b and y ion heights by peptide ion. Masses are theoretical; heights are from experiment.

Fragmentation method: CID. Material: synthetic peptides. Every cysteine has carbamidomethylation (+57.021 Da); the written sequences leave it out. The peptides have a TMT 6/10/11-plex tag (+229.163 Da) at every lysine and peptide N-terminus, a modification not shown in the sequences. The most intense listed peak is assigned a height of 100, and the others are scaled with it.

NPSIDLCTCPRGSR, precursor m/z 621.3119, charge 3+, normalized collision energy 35
productMz 319.172, i 2.00, ann y(3)
productMz 344.213, i 12.00, ann b(1)
productMz 366.682, i 1.00, ann y(6)++
productMz 417.206, i 2.00, ann y(7)++
productMz 497.221, i 2.00, ann y(8)++
productMz 528.298, i 5.00, ann b(3)
productMz 553.763, i 100.00, ann y(9)++
productMz 572.326, i 2.00, ann y(5)
productMz 611.277, i 7.00, ann y(10)++
productMz 641.382, i 3.00, ann b(4)
productMz 667.819, i 2.00, ann y(11)++
productMz 711.335, i 2.00, ann y(12)++
productMz 732.357, i 1.00, ann y(6)
productMz 756.409, i 48.00, ann b(5)
productMz 759.861, i 33.01, ann y(13)++
productMz 772.382, i 2.00, ann b(11)++
productMz 833.405, i 2.00, ann y(7)
productMz 844.408, i 9.00, ann b(13)++
productMz 869.493, i 5.00, ann b(6)
productMz 1029.524, i 1.00, ann b(7)
productMz 1106.519, i 1.00, ann y(9)

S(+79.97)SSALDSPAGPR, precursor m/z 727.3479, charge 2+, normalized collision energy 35
productMz 329.193, i 2.00, ann y(3)
productMz 397.169, i 5.00, ann b(1)
productMz 400.230, i 1.00, ann y(4)
productMz 497.283, i 8.00, ann y(5)
productMz 571.233, i 2.00, ann b(3)
productMz 584.315, i 100.00, ann y(6)
productMz 642.270, i 5.00, ann b(4)
productMz 699.342, i 11.00, ann y(7)
productMz 755.354, i 6.00, ann b(5)
productMz 812.426, i 4.00, ann y(8)
productMz 870.381, i 54.98, ann b(6)
productMz 883.463, i 5.00, ann y(9)
productMz 957.413, i 3.00, ann b(7)
productMz 970.495, i 3.00, ann y(10)
productMz 1057.527, i 9.00, ann y(11)
productMz 1125.503, i 2.00, ann b(9)
productMz 1182.524, i 3.00, ann b(10)

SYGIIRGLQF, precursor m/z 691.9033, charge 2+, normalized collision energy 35
productMz 294.145, i 1.47, ann y(2)
productMz 310.679, i 1.47, ann y(5)++
productMz 317.202, i 11.77, ann b(1)
productMz 423.763, i 1.47, ann y(7)++
productMz 452.274, i 5.88, ann y(8)++
productMz 460.282, i 22.06, ann b(6)++
productMz 480.266, i 25.00, ann b(2)
productMz 488.793, i 7.35, ann b(7)++
productMz 537.287, i 11.77, ann b(3)
productMz 545.335, i 17.65, ann b(8)++
productMz 609.364, i 100.00, ann b(9)++
productMz 620.352, i 7.35, ann y(5)
productMz 650.371, i 27.93, ann b(4)
productMz 733.436, i 8.83, ann y(6)
productMz 763.455, i 19.12, ann b(5)
productMz 846.520, i 5.88, ann y(7)
productMz 903.541, i 23.54, ann y(8)
productMz 919.556, i 4.41, ann b(6)
productMz 1066.604, i 20.59, ann y(9)
productMz 1089.662, i 4.41, ann b(8)

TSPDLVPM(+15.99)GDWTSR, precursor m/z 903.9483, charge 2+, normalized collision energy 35
productMz 262.151, i 1.00, ann y(2)
productMz 331.218, i 11.00, ann b(1)
productMz 363.199, i 2.00, ann y(3)
productMz 418.250, i 18.01, ann b(2)
productMz 515.303, i 3.00, ann b(3)
productMz 532.745, i 4.00, ann y(9)++
productMz 549.278, i 89.99, ann y(4)
productMz 630.330, i 96.00, ann b(4)
productMz 646.801, i 4.00, ann y(11)++
productMz 664.305, i 3.00, ann y(5)
productMz 721.326, i 7.00, ann y(6)
productMz 738.843, i 3.00, ann y(13)++
productMz 743.414, i 23.00, ann b(5)
productMz 842.482, i 100.00, ann b(6)
productMz 868.362, i 4.00, ann y(7)
productMz 939.535, i 1.00, ann b(7)
productMz 965.415, i 52.00, ann y(8)
productMz 1064.483, i 10.00, ann y(9)
productMz 1086.570, i 4.00, ann b(8)
productMz 1143.592, i 1.00, ann b(9)
productMz 1177.567, i 60.01, ann y(10)
productMz 1258.619, i 43.99, ann b(10)
productMz 1292.594, i 2.00, ann y(11)
productMz 1389.647, i 24.00, ann y(12)
productMz 1444.698, i 2.00, ann b(11)
productMz 1476.679, i 11.00, ann y(13)
productMz 1632.778, i 4.00, ann b(13)

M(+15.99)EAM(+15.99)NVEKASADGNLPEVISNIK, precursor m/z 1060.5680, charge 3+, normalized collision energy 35
productMz 376.276, i 14.28, ann y(1)
productMz 690.435, i 21.42, ann y(4)
productMz 747.888, i 7.14, ann b(9)++
productMz 803.519, i 14.28, ann y(5)
productMz 826.923, i 7.14, ann b(11)++
productMz 884.437, i 85.69, ann b(12)++
productMz 902.587, i 7.14, ann y(6)
productMz 969.969, i 28.56, ann b(14)++
productMz 1026.511, i 64.31, ann b(15)++
productMz 1031.630, i 14.28, ann y(7)
productMz 1128.683, i 100.00, ann y(8)
productMz 1139.558, i 14.28, ann b(17)++
productMz 1189.093, i 14.28, ann b(18)++
productMz 1228.692, i 7.14, ann y(19)++
productMz 1241.767, i 7.14, ann y(9)
productMz 1245.635, i 14.28, ann b(19)++
productMz 1346.172, i 7.14, ann b(21)++
productMz 1402.714, i 14.28, ann b(22)++
productMz 1412.831, i 78.56, ann y(11)
productMz 1527.858, i 7.14, ann y(12)

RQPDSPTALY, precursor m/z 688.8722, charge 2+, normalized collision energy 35
productMz 295.165, i 3.00, ann y(2)
productMz 386.271, i 6.00, ann b(1)
productMz 407.224, i 5.00, ann b(5)++
productMz 455.751, i 2.00, ann b(6)++
productMz 467.250, i 1.00, ann y(4)
productMz 506.275, i 18.99, ann b(7)++
productMz 514.330, i 5.00, ann b(2)
productMz 541.793, i 100.00, ann b(8)++
productMz 564.303, i 4.00, ann y(5)
productMz 598.335, i 83.98, ann b(9)++
productMz 611.383, i 3.00, ann b(3)
productMz 651.335, i 22.00, ann y(6)
productMz 726.410, i 74.02, ann b(4)
productMz 813.442, i 7.00, ann b(5)
productMz 863.415, i 3.00, ann y(8)
productMz 1011.542, i 3.00, ann b(7)
productMz 1082.579, i 12.00, ann b(8)
productMz 1195.663, i 2.00, ann b(9)

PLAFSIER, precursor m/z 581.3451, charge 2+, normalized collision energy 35
productMz 175.119, i 25.00, ann y(1)
productMz 304.162, i 3.00, ann y(2)
productMz 327.223, i 2.00, ann b(1)
productMz 417.246, i 3.00, ann y(3)
productMz 440.307, i 30.00, ann b(2)
productMz 504.278, i 10.00, ann y(4)
productMz 511.344, i 41.99, ann b(3)
productMz 651.346, i 28.00, ann y(5)
productMz 658.413, i 36.01, ann b(4)
productMz 722.383, i 35.01, ann y(6)
productMz 745.445, i 52.00, ann b(5)
productMz 835.467, i 17.00, ann y(7)
productMz 858.529, i 31.01, ann b(6)
productMz 987.571, i 100.00, ann b(7)

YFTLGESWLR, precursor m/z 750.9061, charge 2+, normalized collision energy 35
productMz 288.203, i 2.94, ann y(2)
productMz 393.234, i 41.17, ann b(1)
productMz 474.282, i 5.88, ann y(3)
productMz 540.302, i 26.48, ann b(2)
productMz 561.314, i 100.00, ann y(4)
productMz 641.350, i 35.31, ann b(3)
productMz 690.357, i 5.88, ann y(5)
productMz 754.434, i 8.83, ann b(4)
productMz 811.455, i 20.59, ann b(5)
productMz 860.462, i 23.53, ann y(7)
productMz 940.498, i 82.34, ann b(6)
productMz 961.510, i 41.17, ann y(8)
productMz 1027.530, i 32.36, ann b(7)
productMz 1108.579, i 64.73, ann y(9)
productMz 1213.609, i 20.59, ann b(8)
productMz 1326.693, i 26.48, ann b(9)

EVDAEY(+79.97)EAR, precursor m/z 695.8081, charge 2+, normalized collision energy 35
productMz 246.156, i 20.00, ann y(2)
productMz 359.213, i 18.01, ann b(1)
productMz 375.199, i 1.00, ann y(3)
productMz 458.281, i 13.00, ann b(2)
productMz 573.308, i 100.00, ann b(3)
productMz 618.228, i 20.00, ann y(4)
productMz 644.345, i 9.00, ann b(4)
productMz 747.271, i 3.00, ann y(5)
productMz 773.388, i 29.00, ann b(5)
productMz 818.308, i 85.99, ann y(6)
productMz 933.335, i 17.00, ann y(7)
productMz 1016.418, i 8.00, ann b(6)
productMz 1032.403, i 15.00, ann y(8)
productMz 1145.460, i 34.01, ann b(7)
productMz 1216.497, i 12.00, ann b(8)